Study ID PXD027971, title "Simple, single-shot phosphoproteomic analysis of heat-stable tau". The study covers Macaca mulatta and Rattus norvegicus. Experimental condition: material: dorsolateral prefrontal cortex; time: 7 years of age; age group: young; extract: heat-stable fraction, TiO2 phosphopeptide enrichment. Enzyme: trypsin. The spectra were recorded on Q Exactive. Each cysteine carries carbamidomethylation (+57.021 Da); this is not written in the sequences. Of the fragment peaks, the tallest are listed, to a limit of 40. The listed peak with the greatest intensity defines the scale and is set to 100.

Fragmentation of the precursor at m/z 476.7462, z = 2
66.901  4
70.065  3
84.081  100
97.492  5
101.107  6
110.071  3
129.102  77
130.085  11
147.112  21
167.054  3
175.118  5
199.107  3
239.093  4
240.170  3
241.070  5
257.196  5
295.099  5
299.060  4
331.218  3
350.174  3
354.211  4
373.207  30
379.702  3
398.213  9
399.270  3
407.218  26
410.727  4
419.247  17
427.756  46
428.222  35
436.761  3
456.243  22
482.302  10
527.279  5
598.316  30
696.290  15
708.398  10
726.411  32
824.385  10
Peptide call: KKAAT[Phospho]PEK (99%)
Formula: C38H70N11O15P
Monoisotopic mass: 951.4790 Da
Precursor mass error: -1.3 ppm
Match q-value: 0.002
Observed mass: 951.478 Da
Peak assignments: 70.065 (Imm-P) | 84.081 (Imm-K-NH3) | 101.107 (a1) | 129.102 (y1-H2O) | 130.085 (y1-NH3) | 147.112 (y1) | 240.170 (b2-NH3) | 257.196 (b2) | 373.207 (y3) | 399.270 (b4) | 427.756 (parent-H3PO4 2+) | 456.243 (y4-H3PO4) | 482.302 (b5-H3PO4) | 527.279 (y5-H3PO4) | 598.316 (y6-H3PO4) | 696.290 (y6) | 708.398 (b7-H3PO4) | 726.411 (y7-H3PO4) | 824.385 (y7)